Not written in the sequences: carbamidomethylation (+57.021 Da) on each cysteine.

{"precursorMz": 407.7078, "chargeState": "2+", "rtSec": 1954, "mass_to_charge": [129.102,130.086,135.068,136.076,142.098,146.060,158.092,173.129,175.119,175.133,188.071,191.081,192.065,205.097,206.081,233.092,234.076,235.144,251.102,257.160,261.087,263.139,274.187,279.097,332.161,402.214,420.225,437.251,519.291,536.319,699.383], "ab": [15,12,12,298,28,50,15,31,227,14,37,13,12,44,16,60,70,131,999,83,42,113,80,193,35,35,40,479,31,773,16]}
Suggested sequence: DYVYVR
Confidence: very strong
Molecular formula: C38H55N9O11
Calculated mass: 813.4021 Da
Precursor mass error: -1.3 ppm
Matched intensity: 88%
Backbone bonds with an ion: 5 of 5
Observed mass: 813.401 Da
Peaks accounted for: imm(Y) at 136.076; y(1)-NH3 at 158.092; y(1) at 175.119; int. YV-CO at 235.144; a(2) at 251.102; y(2)-NH3 at 257.160; b(2)-H2O at 261.087; int. YV at 263.139; y(2) at 274.187; b(2) at 279.097; y(3)-NH3 at 420.225; y(3) at 437.251; y(4)-NH3 at 519.291; y(4) at 536.319; y(5) at 699.383

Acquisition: This sample is of Homo sapiens origin. Proteolysis was carried out with trypsin. Note that fragmentation was by HCD.